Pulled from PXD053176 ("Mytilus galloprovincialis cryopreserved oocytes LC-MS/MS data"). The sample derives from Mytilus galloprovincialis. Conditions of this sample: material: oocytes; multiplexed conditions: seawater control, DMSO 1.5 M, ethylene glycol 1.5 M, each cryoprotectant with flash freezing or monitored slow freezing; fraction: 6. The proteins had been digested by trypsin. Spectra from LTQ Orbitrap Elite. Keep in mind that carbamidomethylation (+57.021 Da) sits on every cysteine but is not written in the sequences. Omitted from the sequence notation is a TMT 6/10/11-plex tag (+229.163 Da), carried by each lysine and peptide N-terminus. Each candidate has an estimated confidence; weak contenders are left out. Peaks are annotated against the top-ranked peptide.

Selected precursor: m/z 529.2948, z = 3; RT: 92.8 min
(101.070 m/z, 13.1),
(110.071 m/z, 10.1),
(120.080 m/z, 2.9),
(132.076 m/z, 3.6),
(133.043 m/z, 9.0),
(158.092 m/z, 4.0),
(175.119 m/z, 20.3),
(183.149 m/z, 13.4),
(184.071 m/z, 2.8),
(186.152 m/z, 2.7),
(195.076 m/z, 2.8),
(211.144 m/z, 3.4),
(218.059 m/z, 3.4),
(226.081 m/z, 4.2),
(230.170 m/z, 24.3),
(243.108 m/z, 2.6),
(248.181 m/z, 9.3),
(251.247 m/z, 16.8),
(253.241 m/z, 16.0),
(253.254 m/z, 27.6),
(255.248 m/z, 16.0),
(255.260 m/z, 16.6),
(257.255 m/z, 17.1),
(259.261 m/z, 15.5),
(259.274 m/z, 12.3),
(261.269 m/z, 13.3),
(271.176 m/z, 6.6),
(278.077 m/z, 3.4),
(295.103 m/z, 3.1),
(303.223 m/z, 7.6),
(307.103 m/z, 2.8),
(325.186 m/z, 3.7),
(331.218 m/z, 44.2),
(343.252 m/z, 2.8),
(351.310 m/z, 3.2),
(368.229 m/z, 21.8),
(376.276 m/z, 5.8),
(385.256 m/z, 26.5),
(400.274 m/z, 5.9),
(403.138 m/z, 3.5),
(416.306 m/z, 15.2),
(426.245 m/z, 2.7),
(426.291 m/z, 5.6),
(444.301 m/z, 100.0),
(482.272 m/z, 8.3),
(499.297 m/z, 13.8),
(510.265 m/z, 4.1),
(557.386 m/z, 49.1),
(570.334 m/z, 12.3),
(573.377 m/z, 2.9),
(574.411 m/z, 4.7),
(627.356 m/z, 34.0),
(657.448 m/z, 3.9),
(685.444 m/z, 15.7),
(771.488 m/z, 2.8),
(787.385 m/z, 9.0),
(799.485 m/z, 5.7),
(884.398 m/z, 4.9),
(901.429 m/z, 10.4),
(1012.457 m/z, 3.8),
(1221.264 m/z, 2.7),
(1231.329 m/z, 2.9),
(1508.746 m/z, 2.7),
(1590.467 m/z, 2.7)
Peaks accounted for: 101.070 Imm-Q, 133.043 Imm-C(cam), 158.092 y1-NH3, 175.119 y1, 183.149 internal PI-CO, 211.144 internal PI, 218.059 internal CG, 230.170 cleaved tag, 243.108 internal QN, 271.176 y2-NH3, 303.223 a1, 325.186 internal NPI, 331.218 b1, 368.229 y3-NH3, 385.256 y3, 403.138 internal QNC, 416.306 a2, 426.291 b2-H2O, 444.301 b2, 482.272 y4-NH3, 499.297 y4, 557.386 b3, 570.334 y5, 627.356 y6, 657.448 a4, 685.444 b4, 771.488 a5, 787.385 y7, 799.485 b5, 884.398 y8-NH3, 901.429 y8, 1012.457 y9-NH3
Candidate sequences:
1. TLIQNCGANPIR 99%
Modified residues: only the fixed ones | Error: +1.1 ppm | Explained intensity: 67% | Bonds covered: 10 of 11 | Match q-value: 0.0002 | Protein: T-complex protein 1 subunit gamma (MGAL_10B045518, A0A8B6E7D7) | Protein's organism: Mytilus galloprovincialis | Order not shown by the fragments: P10-I11